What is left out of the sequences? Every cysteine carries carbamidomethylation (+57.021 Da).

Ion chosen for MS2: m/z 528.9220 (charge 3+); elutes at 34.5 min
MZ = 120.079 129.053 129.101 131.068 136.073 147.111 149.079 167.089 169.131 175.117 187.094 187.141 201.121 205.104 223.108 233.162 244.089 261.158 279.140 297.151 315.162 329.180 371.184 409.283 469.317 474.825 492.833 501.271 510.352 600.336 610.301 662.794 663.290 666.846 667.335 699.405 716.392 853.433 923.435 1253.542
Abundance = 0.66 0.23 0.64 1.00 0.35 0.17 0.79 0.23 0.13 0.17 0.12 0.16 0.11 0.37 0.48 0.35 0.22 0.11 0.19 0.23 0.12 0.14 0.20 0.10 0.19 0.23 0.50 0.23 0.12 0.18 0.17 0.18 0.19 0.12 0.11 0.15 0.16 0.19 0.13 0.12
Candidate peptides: {"IFAGDSADGEKFAEK": "90%"}
Modified residues: none
Calculated monoisotopic mass: 1583.7468 Da
Precursor error: -1.6 ppm
Fragment ions: 120.079: immonium F, 129.101: y1-H2O, 147.111: y1, 233.162: a2, 261.158: b2, 329.180: y3-H2O, 662.794: y13++, 663.290: y13++ isotope, 923.435: y8, 1253.542: y12

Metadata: The sample was sourced from Arabidopsis thaliana. The protein sample was treated with trypsin for digestion. Acquired on Orbitrap Exploris 480 with HCD.